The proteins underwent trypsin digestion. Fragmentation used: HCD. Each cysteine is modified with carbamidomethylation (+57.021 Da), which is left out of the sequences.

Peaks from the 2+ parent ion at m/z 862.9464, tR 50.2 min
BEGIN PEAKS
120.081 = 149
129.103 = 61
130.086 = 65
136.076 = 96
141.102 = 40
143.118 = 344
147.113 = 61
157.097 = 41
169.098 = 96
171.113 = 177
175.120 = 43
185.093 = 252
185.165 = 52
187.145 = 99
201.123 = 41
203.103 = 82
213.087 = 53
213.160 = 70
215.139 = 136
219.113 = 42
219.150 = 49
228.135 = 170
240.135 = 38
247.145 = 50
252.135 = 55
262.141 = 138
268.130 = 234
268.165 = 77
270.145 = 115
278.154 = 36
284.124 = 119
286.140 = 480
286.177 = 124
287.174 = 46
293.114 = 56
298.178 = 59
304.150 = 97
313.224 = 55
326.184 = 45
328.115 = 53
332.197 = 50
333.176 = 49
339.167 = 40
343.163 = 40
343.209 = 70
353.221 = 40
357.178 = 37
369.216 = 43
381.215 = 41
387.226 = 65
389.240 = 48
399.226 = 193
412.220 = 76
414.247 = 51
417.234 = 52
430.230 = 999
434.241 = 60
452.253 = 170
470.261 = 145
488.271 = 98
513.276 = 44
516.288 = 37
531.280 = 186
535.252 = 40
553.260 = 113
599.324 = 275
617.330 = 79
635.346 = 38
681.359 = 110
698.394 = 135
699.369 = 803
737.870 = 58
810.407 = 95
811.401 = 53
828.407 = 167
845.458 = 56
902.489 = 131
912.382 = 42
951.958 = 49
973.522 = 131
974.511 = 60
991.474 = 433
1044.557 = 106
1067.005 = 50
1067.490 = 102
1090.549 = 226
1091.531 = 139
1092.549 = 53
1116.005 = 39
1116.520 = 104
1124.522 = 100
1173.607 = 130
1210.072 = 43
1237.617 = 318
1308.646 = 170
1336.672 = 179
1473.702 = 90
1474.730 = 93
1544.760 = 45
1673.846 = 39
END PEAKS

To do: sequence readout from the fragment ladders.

The 2+ precursor ion, m/z 862.9464, has neutral mass 1723.878 Da.

From the C-terminus, the y series, with water plus one proton (19.018) as its origin:
y1 147.113: +128.095 = K
y2 262.141: +115.028 = D
y3 333.176: +71.035 = A
y4 430.230: +97.054 = P
y5 531.280: +101.050 = T
y7 699.369: +168.089 = perhaps A + P (order unknown)
y8 828.407: +129.038 = E
y9 991.474: +163.067 = Y
y10 1090.549: +99.075 = V
y11 1237.617: +147.068 = F
y12 1308.646: +71.029 = A
From the end of the y ladder to the whole peptide (MH+): 416.24 = unidentified residues

Starting from a proton (1.007), the b series reads from the N-terminus:
b2 203.103: +202.096 = perhaps A + M, or T + T (order unknown)
b3 304.150: +101.047 = T
b4 417.234: +113.084 = L/I
b5 488.271: +71.037 = A
b6 635.346: +147.075 = F

Combined: <gap 202.096>TLAFVYE<gap 168.089>TPADK. These steps give only the mass of each gap. L stands for leucine or isoleucine, which have the same mass.

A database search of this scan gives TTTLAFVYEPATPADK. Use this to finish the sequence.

The gap of 202.096 is TT, calculated 202.095.
The gap of 168.089 is PA, calculated 168.090.
Total: 1723.867 Da calculated, 1723.878 Da from the precursor.

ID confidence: secure
Peak labels: 147.113: y(1); 262.141: y(2); 333.176: y(3); 430.230: y(4); 531.280: y(5); 699.369: y(7); 828.407: y(8); 991.474: y(9); 1090.549: y(10); 1237.617: y(11); 1308.646: y(12); 203.103: b(2); 304.150: b(3); 417.234: b(4); 488.271: b(5); 635.346: b(6); 129.103: y(1)-18; 130.086: y(1)-17; 412.220: y(4)-18; 513.276: y(5)-18; 681.359: y(7)-18; 810.407: y(8)-18; 185.093: b(2)-18; 286.140: b(3)-18; 399.226: b(4)-18; 470.261: b(5)-18; 617.330: b(6)-18; 389.240: a(4); 141.102: internal PA-28; 169.098: internal PA; 187.145: internal TL-28; 215.139: internal TL; 219.113: internal AF; 219.150: internal FV-28; 247.145: internal FV; 252.135: internal PAT-18; 268.165: internal TLA-18; 270.145: internal PAT; 284.124: internal PAD; 286.177: internal TLA; 293.114: internal YE; 332.197: internal LAF; 387.226: internal TTLA; 553.260: internal PATPAD; 120.081: imm. F; 136.076: imm. Y